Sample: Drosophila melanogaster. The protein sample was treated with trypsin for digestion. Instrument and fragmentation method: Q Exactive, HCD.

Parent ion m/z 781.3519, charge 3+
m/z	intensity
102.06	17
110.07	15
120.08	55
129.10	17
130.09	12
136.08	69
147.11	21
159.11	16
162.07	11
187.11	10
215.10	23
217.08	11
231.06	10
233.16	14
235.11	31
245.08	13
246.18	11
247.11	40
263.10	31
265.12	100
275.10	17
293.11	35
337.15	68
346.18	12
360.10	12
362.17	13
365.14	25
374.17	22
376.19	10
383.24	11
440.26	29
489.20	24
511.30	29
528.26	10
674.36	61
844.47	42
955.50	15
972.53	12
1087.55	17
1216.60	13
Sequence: EYVDFLDDEEDQGIYAGHVK
ID confidence: 0.99
Mods: none
Formula: C104H148N24O38
Theoretical neutral mass: 2341.0386 Da
Share of listed intensity explained: 80%
Cleavages seen: 11 of 19
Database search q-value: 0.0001
Species: Drosophila melanogaster
Order taken from the database: E1-Y2, V3-E9, G13-I14
Matched peaks:
147.11 → y1
246.18 → y2
383.24 → y3
440.26 → y4
511.30 → y5
674.36 → y6
844.47 → y8
972.53 → y9
1087.55 → y10
1216.60 → y11
293.11 → b2
129.10 → y1-H2O
130.09 → y1-NH3
955.50 → y9-NH3
275.10 → b2-H2O
374.17 → b3-H2O
489.20 → b4-H2O
102.06 → a1
265.12 → a2
187.11 → int. VD-CO
215.10 → int. VD
217.08 → int. DE-CO
231.06 → int. DD
235.11 → int. YA
245.08 → int. DE
263.10 → int. DF
360.10 → int. DDE
362.17 → int. VDF
376.19 → int. DFL
110.07 → H immonium
120.08 → F immonium
136.08 → Y immonium